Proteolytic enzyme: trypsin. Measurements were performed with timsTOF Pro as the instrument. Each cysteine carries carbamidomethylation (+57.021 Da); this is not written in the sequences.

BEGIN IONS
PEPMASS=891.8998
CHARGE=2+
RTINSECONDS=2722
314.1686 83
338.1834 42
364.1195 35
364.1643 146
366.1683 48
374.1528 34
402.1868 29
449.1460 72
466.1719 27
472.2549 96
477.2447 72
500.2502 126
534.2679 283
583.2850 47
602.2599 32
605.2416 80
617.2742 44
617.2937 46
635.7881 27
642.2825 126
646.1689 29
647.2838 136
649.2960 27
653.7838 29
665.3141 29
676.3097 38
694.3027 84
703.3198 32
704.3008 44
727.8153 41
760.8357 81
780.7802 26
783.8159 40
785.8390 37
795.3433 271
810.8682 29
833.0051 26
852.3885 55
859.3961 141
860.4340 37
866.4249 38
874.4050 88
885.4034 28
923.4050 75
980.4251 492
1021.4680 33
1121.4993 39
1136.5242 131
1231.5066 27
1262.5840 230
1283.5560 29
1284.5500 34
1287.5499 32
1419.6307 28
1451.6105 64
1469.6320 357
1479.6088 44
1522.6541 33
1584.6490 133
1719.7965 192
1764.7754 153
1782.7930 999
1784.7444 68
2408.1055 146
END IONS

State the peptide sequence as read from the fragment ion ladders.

For precursor m/z 891.8998 and charge 2+: neutral mass 1781.785 Da.

In the y series, reading runs from the C-terminus and begins at water plus a proton (19.018):
y ion 364.1643: +345.1465 = an open gap
y ion 477.2447: +113.0804 = L/I
y ion 534.2679: +57.0232 = G
y ion 694.3027: +160.0348 = C(+57.02)
y ion 795.3433: +101.0406 = T
y ion 923.4050: +128.0617 = Q
y ion 980.4251: +57.0201 = G
y ion 1136.5242: +156.0991 = R
y ion 1283.5560: +147.0318 = M(+15.99)
y ion 1469.6320: +186.0760 = W
y ion 1584.6490: +115.0170 = D
Between the last y ion and the whole peptide (MH+): 198.14 = a mass that would fit V + V

b series from the N-terminal end, starting value H+ (1.007):
b ion 314.1686: +313.1613 = an open gap
b ion 500.2502: +186.0816 = W
b ion 647.2838: +147.0336 = M(+15.99)
b ion 1419.6307: +772.3469 = an open gap
Last b ion to whole peptide (MH+, less water): 345.15 = an open gap

What the steps support is [198.14 Da]DWM(ox)RGQTCGL[345.1465 Da]; they leave the rest open. Leu and Ile weigh the same, so both are written L.

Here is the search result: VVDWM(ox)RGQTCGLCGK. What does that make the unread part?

VV accounts for the 198.14 gap (calc. 198.137).
C(cam)GK accounts for the 345.1465 gap (calc. 345.147).
The peptide's calculated mass is 1781.801 Da.

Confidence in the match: good
What each peak is:
- b3, 314.1686
- y3, 364.1643
- internal DWM(ox), 449.1460
- a4, 472.2549
- y4, 477.2447
- b4, 500.2502
- y5, 534.2679
- b5-CH4SO, 583.2850
- y11(2+), 642.2825
- b5, 647.2838
- b11(2+), 653.7838
- y6, 694.3027
- y7, 795.3433
- y8, 923.4050
- y9, 980.4251
- y10, 1136.5242
- y11, 1283.5560
- y11 isotope, 1284.5500
- b12, 1419.6307
- y12-H2O, 1451.6105
- y12, 1469.6320
- y13, 1584.6490
- parent, 1782.7930